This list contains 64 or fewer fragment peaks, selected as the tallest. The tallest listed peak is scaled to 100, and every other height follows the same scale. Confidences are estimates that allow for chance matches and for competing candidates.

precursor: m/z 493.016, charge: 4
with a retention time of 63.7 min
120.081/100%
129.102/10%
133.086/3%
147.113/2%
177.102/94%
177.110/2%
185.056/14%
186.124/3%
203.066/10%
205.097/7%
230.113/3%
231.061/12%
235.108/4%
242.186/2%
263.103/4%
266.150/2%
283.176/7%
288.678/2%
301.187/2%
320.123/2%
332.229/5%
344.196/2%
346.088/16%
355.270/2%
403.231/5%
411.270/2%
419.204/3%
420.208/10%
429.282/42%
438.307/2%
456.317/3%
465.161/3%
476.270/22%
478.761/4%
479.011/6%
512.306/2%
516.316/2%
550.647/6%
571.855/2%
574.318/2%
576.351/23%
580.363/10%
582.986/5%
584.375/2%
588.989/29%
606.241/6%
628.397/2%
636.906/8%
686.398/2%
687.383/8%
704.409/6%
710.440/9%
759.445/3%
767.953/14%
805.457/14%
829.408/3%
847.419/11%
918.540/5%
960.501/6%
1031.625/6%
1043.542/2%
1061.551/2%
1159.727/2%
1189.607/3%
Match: GFDDDFIKLLTQFPK(+57.02)K (confidence 0.90)
Mods: carbamidomethylation on K15; Formula: C93H141N21O26; Monoisotopic mass: 1968.0357 Da; Bonds covered: 15 of 15; From protein: Zinc finger protein sdc-3 (sdc-3, P34706); Location: 1864-1879; Organism: Caenorhabditis elegans; Residues the ladder does not order: none
Labelled peaks:
120.081/100% = Imm-F
129.102/10% = y1-18
133.086/3% = unknown
147.113/2% = y1
177.102/94% = a2
177.110/2% = unknown
185.056/14% = unknown
186.124/3% = unknown
203.066/10% = DD-28 internal
205.097/7% = b2
230.113/3% = TQ internal
231.061/12% = DD internal
235.108/4% = FD-28 internal
242.186/2% = IK internal
263.103/4% = FD internal
266.150/2% = unknown
283.176/7% = PK(+57.02) internal
288.678/2% = y4^2
301.187/2% = unknown
320.123/2% = b3
332.229/5% = y2
344.196/2% = y5-17^2
346.088/16% = DDD internal
355.270/2% = IKL internal
403.231/5% = y6^2
411.270/2% = y3-18
419.204/3% = unknown
420.208/10% = unknown
429.282/42% = y3
438.307/2% = unknown
456.317/3% = KLLT internal
465.161/3% = unknown
476.270/22% = unknown
478.761/4% = y15^4
479.011/6% = y15^4 isotope
512.306/2% = y12^3
516.316/2% = y8^2
550.647/6% = y13^3
571.855/2% = y9-17^2
574.318/2% = unknown
576.351/23% = y4
580.363/10% = y9^2
582.986/5% = unknown
584.375/2% = unknown
588.989/29% = y14^3
606.241/6% = unknown
628.397/2% = y10-17^2
636.906/8% = y10^2
686.398/2% = unknown
687.383/8% = y5-17
704.409/6% = y5
710.440/9% = y11^2
759.445/3% = y12-17^2
767.953/14% = y12^2
805.457/14% = y6
829.408/3% = unknown
847.419/11% = unknown
918.540/5% = y7
960.501/6% = unknown
1031.625/6% = y8
1043.542/2% = unknown
1061.551/2% = unknown
1159.727/2% = y9
1189.607/3% = unknown

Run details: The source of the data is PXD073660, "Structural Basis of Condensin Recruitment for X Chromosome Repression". The sample originates from Caenorhabditis elegans. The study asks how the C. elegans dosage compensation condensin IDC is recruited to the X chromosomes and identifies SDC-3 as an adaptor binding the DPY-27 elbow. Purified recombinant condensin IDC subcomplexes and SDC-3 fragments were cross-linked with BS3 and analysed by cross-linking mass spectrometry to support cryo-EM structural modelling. Experimental condition: treatment: BS3 cross-linking; dose: 0.5 mM BS3; extract: in-gel trypsin digest of cross-linked bands. Protease for the digest: trypsin. Measured on Orbitrap Ascend.